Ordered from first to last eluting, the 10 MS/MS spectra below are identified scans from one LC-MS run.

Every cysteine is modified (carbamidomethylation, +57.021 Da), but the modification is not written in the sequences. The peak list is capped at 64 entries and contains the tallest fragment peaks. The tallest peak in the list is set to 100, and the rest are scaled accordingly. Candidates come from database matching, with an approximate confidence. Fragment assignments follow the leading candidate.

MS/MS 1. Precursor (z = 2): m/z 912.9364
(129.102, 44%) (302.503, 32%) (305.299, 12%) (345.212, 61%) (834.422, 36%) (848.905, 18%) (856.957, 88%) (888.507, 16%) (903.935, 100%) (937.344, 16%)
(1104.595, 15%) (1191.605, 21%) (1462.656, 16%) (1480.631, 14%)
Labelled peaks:
y1-H2O: 129.102
y3: 345.212
y8: 888.507
precursor-H2O++: 903.935
b8: 937.344
y10: 1104.595
y11: 1191.605
b13-H2O: 1462.656
b13: 1480.631
Interpretation: ECSEKSTDQLSSKPTK (prob. 0.90)
Modifications: only the fixed ones; Backbone bonds with an ion: 4 of 15

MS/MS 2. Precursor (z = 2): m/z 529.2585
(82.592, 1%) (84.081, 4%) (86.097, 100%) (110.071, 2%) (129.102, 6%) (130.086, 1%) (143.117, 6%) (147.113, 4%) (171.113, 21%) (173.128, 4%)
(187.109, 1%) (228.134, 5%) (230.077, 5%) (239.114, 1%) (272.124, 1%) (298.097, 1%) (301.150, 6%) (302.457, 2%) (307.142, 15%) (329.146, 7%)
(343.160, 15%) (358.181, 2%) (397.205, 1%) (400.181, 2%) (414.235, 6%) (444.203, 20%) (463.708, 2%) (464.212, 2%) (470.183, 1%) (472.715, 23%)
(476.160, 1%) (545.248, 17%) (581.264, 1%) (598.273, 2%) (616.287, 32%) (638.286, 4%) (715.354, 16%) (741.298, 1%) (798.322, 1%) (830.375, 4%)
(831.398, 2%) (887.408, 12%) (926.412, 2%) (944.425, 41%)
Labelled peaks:
immonium K-NH3: 84.081
immonium L/I: 86.097
immonium H: 110.071
y1-H2O: 129.102
y1-NH3: 130.086
a2: 143.117
y1: 147.113
b2: 171.113
b3: 228.134
GGD internal: 230.077
TH internal: 239.114
GDV internal: 272.124
HC internal: 298.097
y2: 307.142
GGDV internal: 329.146
b4: 343.160
y6++: 358.181
y3: 444.203
y9-H2O++: 463.708
y9-H2O++ M+1: 464.212
ATHC internal: 470.183
y9++: 472.715
y4: 545.248
y5-H2O: 598.273
y5: 616.287
y6: 715.354
y7: 830.375
y8: 887.408
y9-H2O: 926.412
y9: 944.425
Interpretation: IGGDVATHCK (prob. 0.99)
Modifications: only the fixed ones; Backbone bonds with an ion: 9 of 9

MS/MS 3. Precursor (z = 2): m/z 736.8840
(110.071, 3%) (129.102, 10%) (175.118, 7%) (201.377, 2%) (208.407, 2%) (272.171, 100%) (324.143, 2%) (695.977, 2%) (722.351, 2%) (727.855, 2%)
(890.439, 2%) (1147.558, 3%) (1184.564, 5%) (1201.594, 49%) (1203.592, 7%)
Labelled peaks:
y1: 175.118
y2: 272.171
b7: 722.351
b9: 890.439
b12-NH3: 1184.564
b12: 1201.594
Interpretation: KPGNPNNPAPVDPR (prob. 0.90)
Modifications: none; Backbone bonds with an ion: 4 of 13

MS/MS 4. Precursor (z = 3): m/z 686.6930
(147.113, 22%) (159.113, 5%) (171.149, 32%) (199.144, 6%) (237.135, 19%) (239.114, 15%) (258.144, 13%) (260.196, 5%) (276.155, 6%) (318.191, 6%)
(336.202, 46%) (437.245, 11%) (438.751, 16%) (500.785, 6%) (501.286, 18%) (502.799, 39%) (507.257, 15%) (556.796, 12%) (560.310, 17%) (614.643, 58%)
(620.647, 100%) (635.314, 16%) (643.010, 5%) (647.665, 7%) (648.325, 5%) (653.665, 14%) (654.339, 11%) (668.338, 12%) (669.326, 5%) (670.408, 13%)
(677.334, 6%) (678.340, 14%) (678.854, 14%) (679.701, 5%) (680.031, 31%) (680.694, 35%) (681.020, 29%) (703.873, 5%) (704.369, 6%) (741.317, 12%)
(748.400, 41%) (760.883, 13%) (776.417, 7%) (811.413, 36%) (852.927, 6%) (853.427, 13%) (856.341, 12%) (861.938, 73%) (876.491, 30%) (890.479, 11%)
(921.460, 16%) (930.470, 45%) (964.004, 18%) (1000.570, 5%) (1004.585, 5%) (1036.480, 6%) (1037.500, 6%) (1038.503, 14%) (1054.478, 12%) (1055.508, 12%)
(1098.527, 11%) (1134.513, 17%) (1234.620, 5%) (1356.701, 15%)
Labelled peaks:
y1: 147.113
a2: 171.149
b2: 199.144
VH internal: 237.135
HT internal: 239.114
y2: 260.196
b3-H2O: 318.191
b3: 336.202
b4: 437.245
y7++: 438.751
y8++: 502.799
y4: 507.257
y9++: 560.310
y16+++: 620.647
y5: 635.314
y17+++: 653.665
y11++: 668.338
precursor-H2O+++: 680.694
precursor-NH3+++: 681.020
y12++: 703.873
y12++ M+1: 704.369
y6: 748.400
y13++: 760.883
b14++: 776.417
y14++: 811.413
y15-H2O++: 852.927
y15-NH3++: 853.427
y15++: 861.938
y7: 876.491
y16++: 930.470
y8: 1004.585
b10-H2O: 1036.480
b10: 1054.478
Interpretation: VVHTTNATDDKKLQSCLK (prob. 0.99)
Modifications: only the fixed ones; Backbone bonds with an ion: 15 of 17

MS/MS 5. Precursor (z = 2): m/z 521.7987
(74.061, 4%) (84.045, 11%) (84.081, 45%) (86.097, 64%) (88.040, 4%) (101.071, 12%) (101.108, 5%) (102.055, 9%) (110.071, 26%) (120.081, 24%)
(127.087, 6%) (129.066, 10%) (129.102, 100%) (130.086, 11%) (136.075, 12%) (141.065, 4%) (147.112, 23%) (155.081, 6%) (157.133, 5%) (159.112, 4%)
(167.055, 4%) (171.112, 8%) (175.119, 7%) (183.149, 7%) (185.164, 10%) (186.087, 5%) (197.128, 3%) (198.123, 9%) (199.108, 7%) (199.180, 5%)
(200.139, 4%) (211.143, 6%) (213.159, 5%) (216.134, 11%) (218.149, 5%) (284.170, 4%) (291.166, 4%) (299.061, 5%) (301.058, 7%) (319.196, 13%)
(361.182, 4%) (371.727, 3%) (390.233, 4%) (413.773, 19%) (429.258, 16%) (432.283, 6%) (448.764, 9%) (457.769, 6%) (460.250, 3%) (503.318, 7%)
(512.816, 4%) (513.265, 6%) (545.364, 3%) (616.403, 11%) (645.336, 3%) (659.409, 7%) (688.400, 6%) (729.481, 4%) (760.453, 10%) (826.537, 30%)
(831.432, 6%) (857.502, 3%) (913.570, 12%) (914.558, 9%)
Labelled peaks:
immonium T: 74.061
immonium K-NH3: 84.081
immonium L/I: 86.097
a2: 101.071
immonium K: 101.108
b2: 129.066
y1-H2O: 129.102
y1-NH3: 130.086
y1: 147.112
b3: 186.087
y2-H2O: 200.139
y2: 218.149
y3: 319.196
y7-H2O++: 371.727
y8++: 429.258
y4: 432.283
y9-H2O++: 448.764
y9++: 457.769
y5: 545.364
y6: 659.409
y7: 760.453
y8: 857.502
Interpretation: GAGPTNLITAK (prob. 0.99)
Modifications: none; Backbone bonds with an ion: 9 of 10

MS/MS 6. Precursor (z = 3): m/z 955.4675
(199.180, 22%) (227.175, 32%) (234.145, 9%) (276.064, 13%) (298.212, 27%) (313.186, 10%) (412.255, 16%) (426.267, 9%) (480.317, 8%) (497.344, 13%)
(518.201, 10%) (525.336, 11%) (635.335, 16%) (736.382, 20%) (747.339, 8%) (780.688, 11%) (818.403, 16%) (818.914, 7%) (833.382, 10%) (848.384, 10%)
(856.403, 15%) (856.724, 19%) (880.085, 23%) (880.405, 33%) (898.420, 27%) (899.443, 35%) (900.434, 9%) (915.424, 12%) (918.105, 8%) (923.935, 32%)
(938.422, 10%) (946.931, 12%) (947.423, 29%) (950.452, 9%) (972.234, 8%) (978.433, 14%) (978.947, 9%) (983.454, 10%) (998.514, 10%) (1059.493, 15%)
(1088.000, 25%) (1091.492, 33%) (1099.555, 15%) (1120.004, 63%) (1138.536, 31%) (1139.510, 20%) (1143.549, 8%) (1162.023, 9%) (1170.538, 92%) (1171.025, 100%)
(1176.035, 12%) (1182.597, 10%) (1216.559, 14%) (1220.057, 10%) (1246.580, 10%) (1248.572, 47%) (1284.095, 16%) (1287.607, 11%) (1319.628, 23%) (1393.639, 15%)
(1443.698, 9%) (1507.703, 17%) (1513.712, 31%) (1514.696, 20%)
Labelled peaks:
a2: 199.180
b2: 227.175
b3: 298.212
LAAG internal: 313.186
b5: 426.267
a6: 497.344
b6: 525.336
y17++: 978.433
y19-CH4SO++: 1059.493
y20-CH4SO++: 1088.000
y19++: 1091.492
y20++: 1120.004
y21-NH3++: 1162.023
y21++: 1170.538
y22++: 1220.057
y23++: 1248.572
y24++: 1284.095
y25-CH4SO++: 1287.607
y25++: 1319.628
Interpretation: LLAAGVTGPEGHEM[Oxidation]SRPEEVEAEAVNR (prob. 0.90)
Modifications: oxidation on M14; Backbone bonds with an ion: 8 of 26

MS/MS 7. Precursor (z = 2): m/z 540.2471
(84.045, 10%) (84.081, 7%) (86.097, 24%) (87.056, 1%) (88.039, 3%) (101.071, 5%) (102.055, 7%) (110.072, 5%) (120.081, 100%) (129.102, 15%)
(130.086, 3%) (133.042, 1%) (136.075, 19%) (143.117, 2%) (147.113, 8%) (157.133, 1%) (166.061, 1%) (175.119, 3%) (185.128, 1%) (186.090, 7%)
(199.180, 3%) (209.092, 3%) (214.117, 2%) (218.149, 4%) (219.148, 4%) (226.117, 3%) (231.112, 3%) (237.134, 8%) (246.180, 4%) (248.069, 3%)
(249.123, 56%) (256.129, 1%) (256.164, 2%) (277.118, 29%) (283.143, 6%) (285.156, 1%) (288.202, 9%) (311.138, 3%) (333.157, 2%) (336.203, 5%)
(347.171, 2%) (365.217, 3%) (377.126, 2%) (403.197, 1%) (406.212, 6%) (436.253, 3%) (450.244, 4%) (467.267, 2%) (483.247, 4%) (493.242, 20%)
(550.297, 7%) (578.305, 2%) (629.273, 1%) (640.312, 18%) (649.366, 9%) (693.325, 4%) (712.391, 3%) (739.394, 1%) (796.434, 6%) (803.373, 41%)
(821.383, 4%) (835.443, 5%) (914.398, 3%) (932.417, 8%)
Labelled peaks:
immonium E-H2O: 84.045
immonium K-NH3: 84.081
immonium E: 102.055
immonium F: 120.081
y1-H2O: 129.102
y1-NH3: 130.086
immonium C(cam): 133.042
immonium Y: 136.075
y1: 147.113
y2: 246.180
SC internal: 248.069
a2: 249.123
b2: 277.118
YF-CO internal: 283.143
YF internal: 311.138
y3: 406.212
y4: 493.242
y5: 640.312
y6: 803.373
y7-H2O: 914.398
y7: 932.417
Interpretation: FEYFSCVK (prob. 0.99)
Modifications: only the fixed ones; Backbone bonds with an ion: 7 of 7
Apparently also in the isolation window: VHVNQDQFVNAFAK (3+), giving y2 218.149, b2 237.134, b3 336.203, y3 365.217, y4 436.253, b4 450.244, y5 550.297, b5 578.305, y6 649.366, y7 796.434, b7 821.383

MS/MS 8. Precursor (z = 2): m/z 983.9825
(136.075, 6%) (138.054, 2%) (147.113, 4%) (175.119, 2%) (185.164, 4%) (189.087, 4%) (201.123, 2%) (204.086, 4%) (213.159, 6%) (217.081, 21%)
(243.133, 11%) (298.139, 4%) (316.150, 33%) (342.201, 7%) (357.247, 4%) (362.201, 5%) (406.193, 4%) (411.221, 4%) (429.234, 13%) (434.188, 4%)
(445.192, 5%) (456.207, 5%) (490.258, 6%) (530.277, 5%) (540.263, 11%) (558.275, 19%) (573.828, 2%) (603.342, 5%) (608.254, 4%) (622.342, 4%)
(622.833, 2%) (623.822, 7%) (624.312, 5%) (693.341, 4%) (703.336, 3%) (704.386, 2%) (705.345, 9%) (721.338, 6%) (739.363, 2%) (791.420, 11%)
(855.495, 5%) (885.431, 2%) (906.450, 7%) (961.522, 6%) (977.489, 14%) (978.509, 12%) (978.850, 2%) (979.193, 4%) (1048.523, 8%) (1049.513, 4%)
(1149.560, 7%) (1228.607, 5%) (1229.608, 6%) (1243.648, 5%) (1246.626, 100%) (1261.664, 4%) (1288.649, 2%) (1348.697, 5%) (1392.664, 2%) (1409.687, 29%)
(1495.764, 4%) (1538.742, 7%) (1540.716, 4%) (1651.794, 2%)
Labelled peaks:
immonium Y: 136.075
y1: 147.113
VL-CO internal: 185.164
a2: 189.087
VL internal: 213.159
b2: 217.081
LE internal: 243.133
b3-H2O: 298.139
b3: 316.150
EVL internal: 342.201
y3: 362.201
LEY internal: 406.193
b4-H2O: 411.221
b4: 429.234
PTAAD internal: 456.207
y4: 490.258
a5: 530.277
b5-H2O: 540.263
b5: 558.275
y5: 603.342
y12++: 623.822
a6: 693.341
b6-H2O: 703.336
y6: 704.386
y13++: 705.345
b6: 721.338
y7: 791.420
y8: 906.450
y9: 977.489
y10: 1048.523
y11: 1149.560
y12-H2O: 1228.607
y12-NH3: 1229.608
y12: 1246.626
y13-NH3: 1392.664
y13: 1409.687
y14: 1538.742
y15: 1651.794
Interpretation: SEVLEYPTAADSTLQSQK (prob. 0.99)
Modifications: none; Backbone bonds with an ion: 15 of 17

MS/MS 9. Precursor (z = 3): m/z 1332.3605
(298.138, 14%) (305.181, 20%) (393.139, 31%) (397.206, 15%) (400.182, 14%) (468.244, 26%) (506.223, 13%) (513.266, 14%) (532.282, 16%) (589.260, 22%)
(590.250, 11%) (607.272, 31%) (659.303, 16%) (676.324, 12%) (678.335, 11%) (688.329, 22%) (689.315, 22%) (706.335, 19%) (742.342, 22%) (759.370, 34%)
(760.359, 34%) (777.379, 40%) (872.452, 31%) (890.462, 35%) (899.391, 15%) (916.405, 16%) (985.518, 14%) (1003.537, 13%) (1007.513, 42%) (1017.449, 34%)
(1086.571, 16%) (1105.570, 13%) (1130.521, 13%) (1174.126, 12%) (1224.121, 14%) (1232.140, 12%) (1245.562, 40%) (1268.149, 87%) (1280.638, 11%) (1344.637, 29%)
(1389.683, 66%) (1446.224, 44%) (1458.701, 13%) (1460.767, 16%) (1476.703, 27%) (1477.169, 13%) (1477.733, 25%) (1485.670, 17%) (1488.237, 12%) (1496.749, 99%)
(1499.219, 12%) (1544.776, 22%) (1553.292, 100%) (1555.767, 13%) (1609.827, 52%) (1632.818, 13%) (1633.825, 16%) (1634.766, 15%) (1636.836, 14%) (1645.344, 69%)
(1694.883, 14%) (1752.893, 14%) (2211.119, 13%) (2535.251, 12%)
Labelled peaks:
y3: 305.181
YND internal: 393.139
NDVA internal: 400.182
y4: 468.244
LYND internal: 506.223
b5-H2O: 589.260
b5-NH3: 590.250
b5: 607.272
y6-NH3: 678.335
b6-H2O: 688.329
b6-NH3: 689.315
b6: 706.335
b7-H2O: 759.370
b7-NH3: 760.359
b7: 777.379
b8-H2O: 872.452
b8: 890.462
b9-H2O: 985.518
b9: 1003.537
y10: 1007.513
b10-H2O: 1086.571
y20++: 1105.570
y23++: 1268.149
y12: 1280.638
y25++: 1389.683
y26++: 1446.224
b13: 1460.767
y27-NH3++: 1488.237
y27++: 1496.749
y28-NH3++: 1544.776
y28++: 1553.292
y29++: 1609.827
y30-NH3++: 1636.836
y30++: 1645.344
y31++: 1694.883
y23: 2535.251
Interpretation: TLYNDVAILTLNEPVEFSETIRPVCLPSGANLYTGK (prob. 0.90)
Modifications: only the fixed ones; Backbone bonds with an ion: 13 of 35

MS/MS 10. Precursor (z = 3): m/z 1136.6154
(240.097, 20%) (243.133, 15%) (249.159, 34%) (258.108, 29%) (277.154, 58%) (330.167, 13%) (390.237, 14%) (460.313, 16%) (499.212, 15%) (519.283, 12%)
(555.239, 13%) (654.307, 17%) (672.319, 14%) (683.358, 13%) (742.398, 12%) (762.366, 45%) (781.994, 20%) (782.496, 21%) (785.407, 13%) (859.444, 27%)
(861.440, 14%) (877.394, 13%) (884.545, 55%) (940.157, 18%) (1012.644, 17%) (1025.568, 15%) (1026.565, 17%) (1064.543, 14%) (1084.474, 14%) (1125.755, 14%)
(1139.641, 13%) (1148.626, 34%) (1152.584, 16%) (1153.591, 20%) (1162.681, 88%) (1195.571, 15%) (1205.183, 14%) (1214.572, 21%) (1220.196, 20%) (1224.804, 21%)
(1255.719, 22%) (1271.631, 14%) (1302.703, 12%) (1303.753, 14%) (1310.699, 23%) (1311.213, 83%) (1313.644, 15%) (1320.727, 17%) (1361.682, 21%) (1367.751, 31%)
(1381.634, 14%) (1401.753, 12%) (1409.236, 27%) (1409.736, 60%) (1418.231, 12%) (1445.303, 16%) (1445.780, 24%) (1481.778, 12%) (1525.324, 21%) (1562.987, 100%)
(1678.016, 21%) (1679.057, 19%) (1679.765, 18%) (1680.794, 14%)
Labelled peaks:
IE internal: 243.133
a2: 249.159
b2: 277.154
IES internal: 330.167
b3: 390.237
y4: 460.313
b4: 519.283
y14++: 781.994
y14++ M+1: 782.496
y8: 884.545
y9: 1012.644
b9: 1084.474
y21++: 1162.681
y22++: 1220.196
y11: 1224.804
y23++: 1255.719
y24-H2O++: 1311.213
y25++: 1401.753
y26++: 1445.303
y14: 1562.987
y15: 1678.016
Interpretation: LYIESYEADPSTFTLDPQIVLKPLVDISLK (prob. 0.90)
Modifications: none; Backbone bonds with an ion: 13 of 29

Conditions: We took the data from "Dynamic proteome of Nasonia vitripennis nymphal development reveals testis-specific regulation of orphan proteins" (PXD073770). Organism: Nasonia vitripennis. The protease used was trypsin. Run on Q Exactive HF.